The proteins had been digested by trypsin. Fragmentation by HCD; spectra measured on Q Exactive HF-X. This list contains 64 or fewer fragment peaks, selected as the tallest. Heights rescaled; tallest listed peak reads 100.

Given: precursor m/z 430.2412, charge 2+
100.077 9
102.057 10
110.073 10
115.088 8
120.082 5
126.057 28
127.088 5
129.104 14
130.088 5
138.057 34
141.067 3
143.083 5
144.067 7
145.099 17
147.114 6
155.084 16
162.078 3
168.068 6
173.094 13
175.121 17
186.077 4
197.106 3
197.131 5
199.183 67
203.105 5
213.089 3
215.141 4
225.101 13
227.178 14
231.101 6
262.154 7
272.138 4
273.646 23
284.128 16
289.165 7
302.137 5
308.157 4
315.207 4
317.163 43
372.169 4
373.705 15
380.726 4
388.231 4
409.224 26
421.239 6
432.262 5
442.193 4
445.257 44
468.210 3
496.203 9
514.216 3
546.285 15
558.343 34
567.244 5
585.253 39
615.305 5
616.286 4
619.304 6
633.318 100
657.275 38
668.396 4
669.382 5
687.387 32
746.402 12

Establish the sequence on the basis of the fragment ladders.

The neutral mass calculated from the precursor m/z 430.2412 and charge 2+ is 858.468 Da.

y series, C-terminal residue first, counted from water plus a proton (19.018):
y1 175.121: +156.103 = R
y2 289.165: +114.044 = N
y3 388.231: +99.066 = V
y4 445.257: +57.026 = G
y5 558.343: +113.086 = L/I
y6 687.387: +129.044 = E
Gap from the last y ion to MH+: 172.09 = a mass that would fit A + T

The b-ion series, read from the N-terminus, with a start of 1.007 (one proton):
b2 173.094: +172.087 = a mass that would fit A + T
b3 302.137: +129.043 = E

Combined: <gap 172.087>ELGVNR. These steps give only the mass of each gap. L is written for L/I.

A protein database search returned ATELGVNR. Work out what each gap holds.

172.087 = AT (calculated 172.085)
Whole peptide: calculated 858.456 Da, measured 858.468.

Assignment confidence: 0.99
Matched peaks:
445.26,y4
558.34,y5
687.39,y6
175.12,y1
145.10,a2
155.08,b2-H2O
284.13,b3-H2O
173.09,b2
102.06,immonium E
289.17,y2
421.24,precursor-H2O++
302.14,b3
669.38,y6-H2O
272.14,y2-NH3
388.23,y3
Apparently also in the isolation window: LISHFSR [z=2] - b2 227.18, y2 262.15, y3 409.22, y4 546.29, y5 633.32, y6 746.40